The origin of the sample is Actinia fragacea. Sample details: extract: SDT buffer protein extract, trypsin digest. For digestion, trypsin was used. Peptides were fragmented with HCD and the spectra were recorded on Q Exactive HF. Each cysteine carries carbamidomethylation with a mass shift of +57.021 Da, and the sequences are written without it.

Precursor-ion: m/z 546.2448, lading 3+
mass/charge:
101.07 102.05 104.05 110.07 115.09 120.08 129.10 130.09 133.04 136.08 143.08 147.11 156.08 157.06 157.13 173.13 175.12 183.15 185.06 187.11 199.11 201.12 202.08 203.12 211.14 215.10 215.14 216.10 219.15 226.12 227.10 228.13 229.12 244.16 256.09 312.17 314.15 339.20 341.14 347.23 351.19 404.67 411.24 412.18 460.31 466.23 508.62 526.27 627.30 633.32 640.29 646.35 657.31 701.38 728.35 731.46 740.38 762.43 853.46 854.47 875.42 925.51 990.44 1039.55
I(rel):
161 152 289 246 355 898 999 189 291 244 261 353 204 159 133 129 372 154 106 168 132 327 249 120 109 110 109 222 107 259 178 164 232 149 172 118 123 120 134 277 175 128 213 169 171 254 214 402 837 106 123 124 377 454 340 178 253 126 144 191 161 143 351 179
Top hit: SNTNMVDFAMDVHR (confidence 99%)
Formula: C67H105N21O23S2
Mass error: -0.5 ppm
Precursor neutral mass: 1635.713 Da
Specificity: one end was not made by the enzyme
Order not shown by the fragments: S1-N2, T3-V6
Annotation:
104.05	imm(M)
110.07	imm(H)
120.08	imm(F)
175.12	y1
185.06	b2-NH3
202.08	b2
312.17	y2
411.24	y3
526.27	y4
640.29	y5-NH3
657.31	y5
728.35	y6
875.42	y7
990.44	y8